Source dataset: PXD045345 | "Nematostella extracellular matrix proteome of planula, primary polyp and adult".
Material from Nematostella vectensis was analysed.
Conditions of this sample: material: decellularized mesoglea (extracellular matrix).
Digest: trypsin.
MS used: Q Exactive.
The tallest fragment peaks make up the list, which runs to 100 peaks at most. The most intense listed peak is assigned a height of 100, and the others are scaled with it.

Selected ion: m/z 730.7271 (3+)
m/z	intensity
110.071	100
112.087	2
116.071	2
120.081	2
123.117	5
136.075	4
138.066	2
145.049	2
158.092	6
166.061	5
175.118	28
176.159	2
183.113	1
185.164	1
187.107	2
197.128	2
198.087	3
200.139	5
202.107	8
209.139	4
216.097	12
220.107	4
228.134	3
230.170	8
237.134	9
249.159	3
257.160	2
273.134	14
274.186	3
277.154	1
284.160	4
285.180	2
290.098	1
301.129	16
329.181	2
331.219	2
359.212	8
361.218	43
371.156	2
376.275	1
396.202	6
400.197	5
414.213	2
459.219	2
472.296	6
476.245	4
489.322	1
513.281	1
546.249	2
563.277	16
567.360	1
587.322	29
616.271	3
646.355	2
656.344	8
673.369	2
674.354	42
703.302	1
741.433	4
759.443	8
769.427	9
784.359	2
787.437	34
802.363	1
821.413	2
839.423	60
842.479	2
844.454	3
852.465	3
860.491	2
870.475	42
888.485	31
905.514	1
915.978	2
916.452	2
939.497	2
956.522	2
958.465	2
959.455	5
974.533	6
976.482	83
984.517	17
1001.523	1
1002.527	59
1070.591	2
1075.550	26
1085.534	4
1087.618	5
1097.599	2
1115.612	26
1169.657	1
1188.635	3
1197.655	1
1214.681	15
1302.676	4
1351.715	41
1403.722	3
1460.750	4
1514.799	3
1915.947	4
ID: (tmt)-ELDSLTNIVHYLSDSVR
Est. probability: 0.99
Molecular formula: C93[13C]4H157N24[15N]O32
Theoretical neutral mass: 2189.1531 Da
Precursor mass error: +2.9 ppm
Observed mass: 2189.159 Da
Stretches of unproven order: none
Annotated peaks:
110.071  immonium H
112.087  immonium R-NH3
136.075  immonium Y
158.092  y1-NH3
175.118  y1
187.107  internal SV
198.087  internal TN-H2O
200.139  internal NI-CO
209.139  internal VH-CO
216.097  internal TN
228.134  internal NI
230.170  intact tag
237.134  internal VH
249.159  internal YL-CO
257.160  y2-NH3
273.134  y5-H2O(2+)
274.186  y2
277.154  internal YL
290.098  internal SDS
301.129  internal HY
329.181  internal LTN
331.219  a1
359.212  b1
361.218  y3
400.197  internal VHY
414.213  internal HYL
459.219  y4-NH3
472.296  b2
476.245  y4
513.281  internal IVHY
546.249  y5-NH3
563.277  y5
587.322  b3
646.355  a4
656.344  b4-H2O
674.354  b4
759.443  a5
769.427  b5-H2O
787.437  b5
821.413  y7-H2O
839.423  y7
860.491  a6
870.475  b6-H2O
888.485  b6
958.465  y8-H2O
959.455  y8-NH3
974.533  a7
976.482  y8
984.517  b7-H2O
1002.527  b7
1075.550  y9
1087.618  a8
1097.599  b8-H2O
1115.612  b8
1188.635  y10
1197.655  b9-NH3
1214.681  b9
1302.676  y11
1403.722  y12
1514.799  b11